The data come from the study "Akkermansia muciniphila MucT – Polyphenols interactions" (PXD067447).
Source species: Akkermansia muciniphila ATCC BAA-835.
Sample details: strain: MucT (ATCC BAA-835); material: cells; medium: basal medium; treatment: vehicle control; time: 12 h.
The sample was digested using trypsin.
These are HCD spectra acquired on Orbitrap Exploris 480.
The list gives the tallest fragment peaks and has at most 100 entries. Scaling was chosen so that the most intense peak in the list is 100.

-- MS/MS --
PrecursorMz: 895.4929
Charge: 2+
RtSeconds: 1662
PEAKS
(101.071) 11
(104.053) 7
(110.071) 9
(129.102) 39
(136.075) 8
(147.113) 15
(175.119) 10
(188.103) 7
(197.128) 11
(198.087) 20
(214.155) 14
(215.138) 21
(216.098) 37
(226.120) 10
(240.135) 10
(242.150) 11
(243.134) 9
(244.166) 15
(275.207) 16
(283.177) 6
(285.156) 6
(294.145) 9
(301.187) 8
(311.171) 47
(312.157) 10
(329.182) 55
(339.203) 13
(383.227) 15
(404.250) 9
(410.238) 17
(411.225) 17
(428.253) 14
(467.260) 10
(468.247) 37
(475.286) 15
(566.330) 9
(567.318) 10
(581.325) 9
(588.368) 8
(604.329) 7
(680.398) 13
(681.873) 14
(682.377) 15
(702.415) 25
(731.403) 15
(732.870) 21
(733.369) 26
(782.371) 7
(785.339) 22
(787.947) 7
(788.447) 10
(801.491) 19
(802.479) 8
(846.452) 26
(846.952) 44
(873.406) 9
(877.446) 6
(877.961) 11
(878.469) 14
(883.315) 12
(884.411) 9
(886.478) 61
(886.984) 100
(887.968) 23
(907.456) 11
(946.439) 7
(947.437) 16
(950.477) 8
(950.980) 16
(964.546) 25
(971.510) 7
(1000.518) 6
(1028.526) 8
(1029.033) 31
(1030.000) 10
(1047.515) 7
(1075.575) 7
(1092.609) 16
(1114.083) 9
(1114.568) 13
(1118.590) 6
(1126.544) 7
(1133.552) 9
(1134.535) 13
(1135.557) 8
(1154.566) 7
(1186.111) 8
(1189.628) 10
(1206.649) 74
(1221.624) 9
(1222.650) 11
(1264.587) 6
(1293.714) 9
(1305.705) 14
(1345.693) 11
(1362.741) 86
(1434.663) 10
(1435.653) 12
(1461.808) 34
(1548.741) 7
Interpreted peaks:
y1	147.113
y2	275.207
y3	404.250
y4	475.286
y5	588.368
y6	702.415
y7	801.491
y8	964.546
y9	1092.609
y10	1206.649
y11	1305.705
y12	1362.741
y12++	681.873
y13	1461.808
y13++	731.403
y14++	787.947
b2	216.098
b3	329.182
b4	428.253
y1-H2O	129.102
y9-NH3	1075.575
y10-NH3	1189.628
y12-NH3	1345.693
b2-H2O	198.087
b3-H2O	311.171
b3-NH3	312.157
b4-H2O	410.238
b4-NH3	411.225
b5-H2O	467.260
b5-NH3	468.247
b6-H2O	566.330
b6-NH3	567.318
a1	101.071
a2	188.103
a3	301.187
parent-H2O++	886.478
parent-NH3++	886.984
immonium Y	136.075
y12++ 13C	682.377
y14++ 13C	788.447
Leading candidate: QSIVGVNQYVNLAEKK
How sure: secure, 99%
Modified residues: none
Elemental formula: C79H132N22O25
Calculated monoisotopic mass: 1788.9734 Da
Matched intensity: 57%
Bond coverage: 14 of 15
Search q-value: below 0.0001
Protein: Methylmalonyl-CoA mutase (Amuc_1984, B2UNS9)
Protein positions: 448-463
Observed mass: 1788.971 Da